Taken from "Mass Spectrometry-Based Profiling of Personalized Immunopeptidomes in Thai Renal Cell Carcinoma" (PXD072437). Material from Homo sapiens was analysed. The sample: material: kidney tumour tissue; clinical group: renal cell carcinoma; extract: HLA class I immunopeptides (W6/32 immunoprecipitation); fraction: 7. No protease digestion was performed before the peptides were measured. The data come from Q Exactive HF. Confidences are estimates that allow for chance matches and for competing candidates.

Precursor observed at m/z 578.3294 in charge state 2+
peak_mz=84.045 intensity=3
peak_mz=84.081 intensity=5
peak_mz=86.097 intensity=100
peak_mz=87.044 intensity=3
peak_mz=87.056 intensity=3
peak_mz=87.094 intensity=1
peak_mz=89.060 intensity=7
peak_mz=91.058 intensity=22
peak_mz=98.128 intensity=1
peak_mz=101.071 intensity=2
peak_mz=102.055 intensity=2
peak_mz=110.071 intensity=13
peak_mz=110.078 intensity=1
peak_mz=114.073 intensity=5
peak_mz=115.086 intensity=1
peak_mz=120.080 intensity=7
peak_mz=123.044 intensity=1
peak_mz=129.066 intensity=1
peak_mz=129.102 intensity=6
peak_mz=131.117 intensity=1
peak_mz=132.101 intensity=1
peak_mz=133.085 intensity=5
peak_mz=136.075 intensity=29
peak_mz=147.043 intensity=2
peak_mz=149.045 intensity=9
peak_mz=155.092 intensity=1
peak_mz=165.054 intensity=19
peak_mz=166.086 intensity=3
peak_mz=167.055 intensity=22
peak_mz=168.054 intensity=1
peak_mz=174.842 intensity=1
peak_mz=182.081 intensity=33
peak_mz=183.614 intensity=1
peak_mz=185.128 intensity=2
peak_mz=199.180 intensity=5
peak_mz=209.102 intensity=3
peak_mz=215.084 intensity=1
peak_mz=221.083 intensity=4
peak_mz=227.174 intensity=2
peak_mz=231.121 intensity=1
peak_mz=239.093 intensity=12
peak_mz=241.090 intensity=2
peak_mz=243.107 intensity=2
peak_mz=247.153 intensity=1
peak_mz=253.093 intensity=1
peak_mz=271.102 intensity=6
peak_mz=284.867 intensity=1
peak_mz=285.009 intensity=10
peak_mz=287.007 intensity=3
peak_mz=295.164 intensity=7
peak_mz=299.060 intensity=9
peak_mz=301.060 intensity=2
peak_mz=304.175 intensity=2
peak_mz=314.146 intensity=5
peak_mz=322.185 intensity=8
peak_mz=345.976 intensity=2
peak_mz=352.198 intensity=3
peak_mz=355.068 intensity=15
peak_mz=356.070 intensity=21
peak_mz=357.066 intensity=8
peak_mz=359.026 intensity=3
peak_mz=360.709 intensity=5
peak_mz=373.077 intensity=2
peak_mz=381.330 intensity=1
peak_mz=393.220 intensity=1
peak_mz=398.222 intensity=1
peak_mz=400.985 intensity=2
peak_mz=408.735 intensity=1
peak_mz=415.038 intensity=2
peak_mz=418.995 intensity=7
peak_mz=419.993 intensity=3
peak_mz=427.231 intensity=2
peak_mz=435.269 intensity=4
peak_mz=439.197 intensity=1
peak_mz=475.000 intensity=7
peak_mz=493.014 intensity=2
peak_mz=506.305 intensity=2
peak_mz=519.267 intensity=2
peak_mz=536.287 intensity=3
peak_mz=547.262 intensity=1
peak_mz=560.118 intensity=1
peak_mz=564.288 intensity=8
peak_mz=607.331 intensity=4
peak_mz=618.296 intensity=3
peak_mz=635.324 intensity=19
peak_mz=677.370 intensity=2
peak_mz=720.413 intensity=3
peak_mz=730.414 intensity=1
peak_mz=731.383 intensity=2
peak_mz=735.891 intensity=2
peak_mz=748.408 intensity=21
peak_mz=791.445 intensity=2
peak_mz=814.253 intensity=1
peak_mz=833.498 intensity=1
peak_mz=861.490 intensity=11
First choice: AGNAIHAILLY 0.99
Mods: none | Precursor mass error: -0.5 ppm | Share of listed intensity explained: 51% | Protein: Carnitine O-palmitoyltransferase 1, liver isoform (CPT1A, P50416) | Position in protein: 272-282 | Organism: Homo sapiens | Measured neutral mass: 1154.644 Da
Fragment annotation:
* 182.081 = y1 +Y
* 295.164 = y2 +L
* 129.066 = b2 +AG
* 243.107 = b3 +N
* 314.146 = b4 +A
* 427.231 = b5 +I
* 564.288 = b6 +H
* 635.324 = b7 +A
* 748.408 = b8 +I
* 861.490 = b9 +L
* 547.262 = b6-NH3
* 618.296 = b7-NH3
* 731.383 = b8-NH3
* 101.071 = a2
* 536.287 = a6
* 607.331 = a7
* 720.413 = a8
* 833.498 = a9
* 185.128 = int(AI)
* 199.180 = int(IL-CO)
* 209.102 = int(HA)
* 227.174 = int(IL)
* 322.185 = int(AIH)
* 393.220 = int(AIHA)
* 435.269 = int(IHAI)
* 86.097 = imm. L/I
* 87.056 = imm. N
* 110.071 = imm. H
* 136.075 = imm. Y